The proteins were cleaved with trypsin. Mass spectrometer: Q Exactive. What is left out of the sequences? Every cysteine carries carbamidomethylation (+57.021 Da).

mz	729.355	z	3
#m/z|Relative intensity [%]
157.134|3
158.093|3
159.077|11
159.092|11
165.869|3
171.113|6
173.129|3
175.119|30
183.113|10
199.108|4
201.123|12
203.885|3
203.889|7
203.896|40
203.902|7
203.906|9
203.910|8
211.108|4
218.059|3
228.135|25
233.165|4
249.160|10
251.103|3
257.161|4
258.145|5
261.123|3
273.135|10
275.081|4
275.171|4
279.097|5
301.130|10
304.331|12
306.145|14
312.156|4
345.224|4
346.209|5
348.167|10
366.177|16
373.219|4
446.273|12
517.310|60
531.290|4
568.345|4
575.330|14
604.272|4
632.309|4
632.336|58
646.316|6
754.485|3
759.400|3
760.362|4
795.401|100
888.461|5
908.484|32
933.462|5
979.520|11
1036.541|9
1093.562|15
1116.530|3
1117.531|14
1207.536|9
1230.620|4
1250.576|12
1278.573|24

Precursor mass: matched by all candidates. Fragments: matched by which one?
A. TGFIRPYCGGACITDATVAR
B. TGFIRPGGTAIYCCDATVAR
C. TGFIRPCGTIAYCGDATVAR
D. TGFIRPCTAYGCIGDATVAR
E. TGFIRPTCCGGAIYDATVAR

Candidate E.

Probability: 99%
Peaks accounted for:
y1-17: 158.093
b2: 159.077
int. VA: 171.113
int. TV-28: 173.129
y1: 175.119
int. TV-18: 183.113
int. PT: 199.108
int. TV: 201.123
int. CG: 218.059
int. YD-28: 251.103
int. CGG: 275.081
int. YD: 279.097
b3: 306.145
y3: 345.224
y4: 446.273
y5: 517.310
b5: 575.330
b11^2: 604.272
y6: 632.336
y7: 795.401
y8: 908.484
b8: 933.462
y9: 979.520
y10: 1036.541
y11: 1093.562
b11: 1207.536
a12: 1250.576
b12: 1278.573